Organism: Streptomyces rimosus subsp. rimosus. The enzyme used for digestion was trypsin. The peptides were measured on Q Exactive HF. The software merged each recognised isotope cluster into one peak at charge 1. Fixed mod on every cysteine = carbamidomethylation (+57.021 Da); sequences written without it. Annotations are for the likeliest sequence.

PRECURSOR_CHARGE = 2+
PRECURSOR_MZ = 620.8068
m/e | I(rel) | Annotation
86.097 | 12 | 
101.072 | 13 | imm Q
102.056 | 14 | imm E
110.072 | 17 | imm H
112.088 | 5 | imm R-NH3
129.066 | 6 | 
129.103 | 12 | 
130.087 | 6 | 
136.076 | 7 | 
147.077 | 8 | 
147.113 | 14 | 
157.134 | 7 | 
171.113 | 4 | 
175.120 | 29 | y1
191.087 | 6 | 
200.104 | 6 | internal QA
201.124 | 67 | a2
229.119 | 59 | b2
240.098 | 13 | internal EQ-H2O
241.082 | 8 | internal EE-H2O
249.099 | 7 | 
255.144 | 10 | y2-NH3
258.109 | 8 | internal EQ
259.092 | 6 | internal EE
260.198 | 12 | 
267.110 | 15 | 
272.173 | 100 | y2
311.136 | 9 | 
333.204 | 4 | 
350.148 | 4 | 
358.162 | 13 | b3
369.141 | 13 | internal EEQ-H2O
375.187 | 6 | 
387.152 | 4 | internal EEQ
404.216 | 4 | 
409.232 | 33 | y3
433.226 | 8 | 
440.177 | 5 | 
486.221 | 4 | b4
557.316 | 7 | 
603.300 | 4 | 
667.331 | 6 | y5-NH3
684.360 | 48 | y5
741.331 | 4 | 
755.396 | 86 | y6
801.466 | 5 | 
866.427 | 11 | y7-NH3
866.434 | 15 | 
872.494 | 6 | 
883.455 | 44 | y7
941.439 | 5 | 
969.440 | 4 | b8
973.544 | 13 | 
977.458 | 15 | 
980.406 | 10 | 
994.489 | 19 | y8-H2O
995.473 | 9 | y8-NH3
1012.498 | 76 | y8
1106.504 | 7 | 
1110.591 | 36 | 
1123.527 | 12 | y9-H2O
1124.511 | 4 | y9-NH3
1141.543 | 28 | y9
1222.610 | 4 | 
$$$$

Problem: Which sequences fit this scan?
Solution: VEEQAQFHPR
Est. probability: 99%

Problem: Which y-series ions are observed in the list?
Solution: y1, y2, y3, y5, y6, y7, y8 and y9.

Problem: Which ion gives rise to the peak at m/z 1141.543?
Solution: mz=1141.543; ion=y9; description=the last 9 residues (EEQAQFHPR), charge 1+

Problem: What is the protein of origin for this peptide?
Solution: Gamma-glutamylputrescine oxidoreductase (puuB1, A0ABY3YVJ4), residues 178 to 187.